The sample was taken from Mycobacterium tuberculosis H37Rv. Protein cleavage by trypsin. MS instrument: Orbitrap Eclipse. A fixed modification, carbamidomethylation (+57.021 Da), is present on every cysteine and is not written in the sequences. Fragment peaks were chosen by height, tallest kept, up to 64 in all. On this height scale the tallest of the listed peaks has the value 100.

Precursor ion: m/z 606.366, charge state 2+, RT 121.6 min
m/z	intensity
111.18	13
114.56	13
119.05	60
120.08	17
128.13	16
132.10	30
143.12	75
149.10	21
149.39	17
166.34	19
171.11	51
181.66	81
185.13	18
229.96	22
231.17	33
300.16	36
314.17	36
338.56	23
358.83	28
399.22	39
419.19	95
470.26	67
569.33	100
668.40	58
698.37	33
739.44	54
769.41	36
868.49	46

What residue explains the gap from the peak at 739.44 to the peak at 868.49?
A gap of 129.05 fits glutamate (E), residue mass 129.04.

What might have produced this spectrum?
AVVDALVAELVI 99%

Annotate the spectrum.
b6 (569.33) | a2 (143.12) | b7 (668.40) | b8 (739.44) | b2 (171.11) | b9 (868.49) | internal VDAL (399.22) | internal VVD (314.17) | internal DAL (300.16) | y2 (231.17) | y1 (132.10)

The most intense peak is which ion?
At m/z 569.33: b6, corresponding to the first 6 residues (AVVDAL), charge 1+.

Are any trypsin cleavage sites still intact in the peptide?
No, none.